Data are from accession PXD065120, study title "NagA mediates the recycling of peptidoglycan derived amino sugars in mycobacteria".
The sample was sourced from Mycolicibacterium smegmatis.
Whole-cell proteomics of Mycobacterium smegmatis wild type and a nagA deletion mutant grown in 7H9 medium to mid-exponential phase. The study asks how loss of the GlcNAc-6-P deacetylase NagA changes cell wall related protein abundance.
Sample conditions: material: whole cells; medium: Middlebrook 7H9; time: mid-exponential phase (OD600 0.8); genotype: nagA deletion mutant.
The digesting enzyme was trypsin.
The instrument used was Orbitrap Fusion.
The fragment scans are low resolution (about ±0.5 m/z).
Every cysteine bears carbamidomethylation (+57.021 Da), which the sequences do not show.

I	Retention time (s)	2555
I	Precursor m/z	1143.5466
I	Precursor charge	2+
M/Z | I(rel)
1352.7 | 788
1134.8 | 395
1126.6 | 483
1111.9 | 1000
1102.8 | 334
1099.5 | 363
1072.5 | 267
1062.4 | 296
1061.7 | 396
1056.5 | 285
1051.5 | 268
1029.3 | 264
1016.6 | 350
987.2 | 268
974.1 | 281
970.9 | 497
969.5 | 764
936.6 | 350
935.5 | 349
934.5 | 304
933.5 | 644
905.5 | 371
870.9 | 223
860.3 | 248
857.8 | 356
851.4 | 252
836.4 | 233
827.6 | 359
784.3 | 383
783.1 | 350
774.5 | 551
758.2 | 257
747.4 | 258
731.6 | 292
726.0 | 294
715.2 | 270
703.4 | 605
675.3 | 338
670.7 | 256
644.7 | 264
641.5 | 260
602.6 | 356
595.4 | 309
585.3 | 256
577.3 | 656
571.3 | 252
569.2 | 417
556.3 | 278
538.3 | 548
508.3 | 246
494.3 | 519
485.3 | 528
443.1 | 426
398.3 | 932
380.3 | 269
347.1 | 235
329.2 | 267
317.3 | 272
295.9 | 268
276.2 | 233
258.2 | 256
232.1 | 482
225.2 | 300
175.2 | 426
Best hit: LFHSAFATADQKEGM[Oxidation]AAFAEK (high)
Theoretical neutral mass: 2285.0787 Da; Error: -0.0 ppm; Backbone bonds with an ion: 11 of 20; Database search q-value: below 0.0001; Organism: Mycolicibacterium smegmatis; Precursor neutral mass: 2285.079 Da; Order not fixed by the main ion series: L1-H3, T8-D10, E13-A17, E20-K21
What each peak is:
ion	m/z
b3	398.3
y9	969.5
b6	703.4
b7	774.5
b5-18	538.3
b4	485.3
y4	494.3
b10	1061.7
precursor-18^2	1134.8
b11^2	595.4
b5	556.3
b3-18	380.3
y3-18	329.2
y2-18	258.2
y3	347.1
y2	276.2